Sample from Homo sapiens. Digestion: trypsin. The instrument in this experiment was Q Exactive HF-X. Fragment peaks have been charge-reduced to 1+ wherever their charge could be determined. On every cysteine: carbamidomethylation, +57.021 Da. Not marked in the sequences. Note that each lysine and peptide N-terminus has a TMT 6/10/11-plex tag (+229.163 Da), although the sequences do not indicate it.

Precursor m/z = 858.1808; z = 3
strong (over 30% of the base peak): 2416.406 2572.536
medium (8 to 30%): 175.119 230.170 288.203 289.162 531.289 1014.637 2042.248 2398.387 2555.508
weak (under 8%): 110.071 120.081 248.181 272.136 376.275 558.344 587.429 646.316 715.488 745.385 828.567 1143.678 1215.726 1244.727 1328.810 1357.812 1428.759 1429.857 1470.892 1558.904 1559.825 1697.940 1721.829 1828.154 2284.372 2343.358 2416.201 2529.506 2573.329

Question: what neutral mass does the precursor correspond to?
In daltons, 2571.521, from (m/z − 1.00728) × 3.

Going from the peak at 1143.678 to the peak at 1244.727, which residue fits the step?
Gap 101.049: threonine (T), residue mass 101.048.

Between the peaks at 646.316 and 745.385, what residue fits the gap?
The residue mass of valine (V) is 99.068, which matches the gap of 99.069.

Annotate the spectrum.
175.12 = y_1 +R | 289.16 = y_2 +N | 531.29 = y_4 +LE | 646.32 = y_5 +D | 745.39 = y_6 +V | 1215.73 = y_8 +LK | 1328.81 = y_9 +L | 1429.86 = y_10 +T | 1558.90 = y_11 +E | 587.43 = b_1 +K | 715.49 = b_2 +Q | 828.57 = b_3 +L | 1014.64 = b_5 +AD | 1143.68 = b_6 +E | 1244.73 = b_7 +T | 1357.81 = b_8 +L | 1470.89 = b_9 +L | 1828.15 = b_10 +K | 2042.25 = b_12 +VD | 2284.37 = b_14 +LE | 272.14 = y_2-NH3 | 2572.54 = precursor | 230.17 = whole tag

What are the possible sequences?
KQLADETLLKVDLENR
Chance of being right: 99%

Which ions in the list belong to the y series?
y1, y2, y4, y5, y6, y8, y9, y10 and y11.